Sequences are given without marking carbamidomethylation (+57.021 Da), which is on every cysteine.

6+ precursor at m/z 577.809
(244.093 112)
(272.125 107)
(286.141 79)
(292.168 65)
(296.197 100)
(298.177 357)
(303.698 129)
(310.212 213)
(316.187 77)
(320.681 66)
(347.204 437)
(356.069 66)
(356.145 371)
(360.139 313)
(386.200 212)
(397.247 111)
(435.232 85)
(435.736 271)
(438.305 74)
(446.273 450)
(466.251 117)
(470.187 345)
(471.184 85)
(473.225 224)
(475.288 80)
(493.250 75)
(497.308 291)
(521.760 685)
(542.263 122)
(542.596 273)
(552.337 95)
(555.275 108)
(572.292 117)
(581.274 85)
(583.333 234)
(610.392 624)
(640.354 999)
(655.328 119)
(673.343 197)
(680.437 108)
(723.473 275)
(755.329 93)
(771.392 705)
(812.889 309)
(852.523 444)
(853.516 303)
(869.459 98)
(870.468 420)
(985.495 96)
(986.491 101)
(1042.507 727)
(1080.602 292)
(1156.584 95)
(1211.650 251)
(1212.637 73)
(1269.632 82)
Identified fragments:
m/z 347.204: y3
m/z 446.273: y4
m/z 583.333: y5
m/z 292.168: y5++
m/z 640.354: y6
m/z 320.681: y6++
m/z 771.392: y7
m/z 386.200: y7++
m/z 870.468: y8
m/z 435.736: y8++
m/z 985.495: y9
m/z 493.250: y9++
m/z 1042.507: y10
m/z 521.760: y10++
m/z 1269.632: y12
m/z 812.889: y15++
m/z 542.263: y15+++
m/z 497.308: b5
m/z 610.392: b6
m/z 723.473: b7
m/z 852.523: b8
m/z 475.288: b9++
m/z 1080.602: b10
m/z 1211.650: b11
m/z 244.093: EN internal
m/z 272.125: GDV internal
m/z 286.141: LGD internal
m/z 298.177: TVP internal
m/z 310.212: PVI internal
m/z 316.187: TIT internal
m/z 356.145: PEE internal
m/z 360.139: PMM internal
m/z 438.305: KPVI internal
m/z 470.187: PEEN internal
m/z 473.225: PMML internal
m/z 552.337: PVILE internal
m/z 572.292: PMMLV internal
m/z 673.343: PMMLVT internal
m/z 986.491: y9 13C
Best match: TAKPVILEPMMLVTITVPEENLGDVMGHVTAR
Est. probability: 99%
Close rivals: none
Protein match: Elongation factor G (fusA, Q8DVV4) | Location: 594-625 | Organism: Streptococcus mutans | Neutral mass: 3460.810 Da

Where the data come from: Sample: Streptococcus mutans serotype C. Sample details: material: cytoplasmic membrane; medium: Terleckyj defined medium; genotype: srtA deletion. Protease: trypsin. Spectra from Q Exactive HF.